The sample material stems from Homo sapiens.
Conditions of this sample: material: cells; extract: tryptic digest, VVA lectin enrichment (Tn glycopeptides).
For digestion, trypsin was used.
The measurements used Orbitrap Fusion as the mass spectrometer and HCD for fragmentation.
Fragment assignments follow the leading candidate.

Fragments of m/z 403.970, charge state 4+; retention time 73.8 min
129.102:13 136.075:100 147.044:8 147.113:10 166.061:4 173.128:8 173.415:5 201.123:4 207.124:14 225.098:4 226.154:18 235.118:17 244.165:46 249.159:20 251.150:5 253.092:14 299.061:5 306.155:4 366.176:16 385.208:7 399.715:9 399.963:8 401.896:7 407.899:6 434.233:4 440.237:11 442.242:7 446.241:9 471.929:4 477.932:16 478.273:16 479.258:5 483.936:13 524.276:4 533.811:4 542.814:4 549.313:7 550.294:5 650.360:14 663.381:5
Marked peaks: 136.075: imm(Y), 244.165: y2, 249.159: a2, 226.154: y2-H2O, 235.118: internal PH, 478.273: y4, 366.176: internal LDH, 253.092: internal DH, 650.360: y6, 207.124: internal PH-CO, 483.936: y13+++, 129.102: y1-H2O, 147.113: y1, 399.715: precursor-NH3++++, 446.241: y12+++, 399.963: precursor-NH3++++ 13C, 549.313: y5, 385.208: y7-H2O++, 407.899: y11+++, 251.150: internal HL, 479.258: internal LDHL, 542.814: y10++, 225.098: internal DH-CO, 533.811: y10-H2O++, 306.155: internal APH
Assignment: YLDHLLAHTAPHPK [very high, 99%]
Modified residues: none; Chemical formula: C75H113N21O19; Share of listed intensity explained: 79%; Bond coverage: 9 of 13; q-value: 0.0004; Species: Homo sapiens; Neutral mass: 1611.851 Da; Order not fixed by the main ion series: L5-H8, P11-H12